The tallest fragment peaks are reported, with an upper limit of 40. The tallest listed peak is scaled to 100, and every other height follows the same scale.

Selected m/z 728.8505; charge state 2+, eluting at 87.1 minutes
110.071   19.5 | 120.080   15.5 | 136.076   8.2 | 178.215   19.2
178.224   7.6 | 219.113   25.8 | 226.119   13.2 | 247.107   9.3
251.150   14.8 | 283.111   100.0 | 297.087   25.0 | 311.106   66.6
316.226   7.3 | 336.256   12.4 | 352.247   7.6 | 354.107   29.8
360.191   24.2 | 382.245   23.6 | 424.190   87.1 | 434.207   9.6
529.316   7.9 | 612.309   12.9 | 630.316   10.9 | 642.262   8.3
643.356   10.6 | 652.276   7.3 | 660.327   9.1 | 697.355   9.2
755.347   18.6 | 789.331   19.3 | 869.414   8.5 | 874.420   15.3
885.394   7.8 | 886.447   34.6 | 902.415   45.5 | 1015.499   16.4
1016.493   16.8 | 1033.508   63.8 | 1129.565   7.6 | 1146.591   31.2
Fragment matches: 110.071 H immonium | 120.080 F immonium | 136.076 Y immonium | 247.107 b2-CH4SO | 251.150 int(HL) | 283.111 a2 | 311.106 b2 | 360.191 b3-CH4SO | 382.245 y3 | 424.190 b3 | 529.316 y4 | 643.356 y5 | 869.414 y7-NH3 | 886.447 y7 | 1015.499 y8-H2O | 1016.493 y8-H2O+i | 1033.508 y8 | 1129.565 y9-NH3 | 1146.591 y9
Sequences that fit:
  M[Oxidation]YLFNENFHLL, probability 99%
Modifications: oxidation on M1 | Chemical formula: C69H97N15O18S | Mass error: +0.5 ppm | Share of listed intensity explained: 64% | Backbone bonds with an ion: 6 of 10 | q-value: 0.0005 | Protein match: Cytochrome P450 2E1 (CYP2E1, P05181) | Organism: Homo sapiens | Neutral mass: 1455.686 Da

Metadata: Taxonomy: Homo sapiens. Sample conditions: extract: HLA-I bound peptides (immunoprecipitation). Which protease was used? None; the peptides were measured undigested. How were the spectra acquired? On Orbitrap Fusion Lumos, using HCD.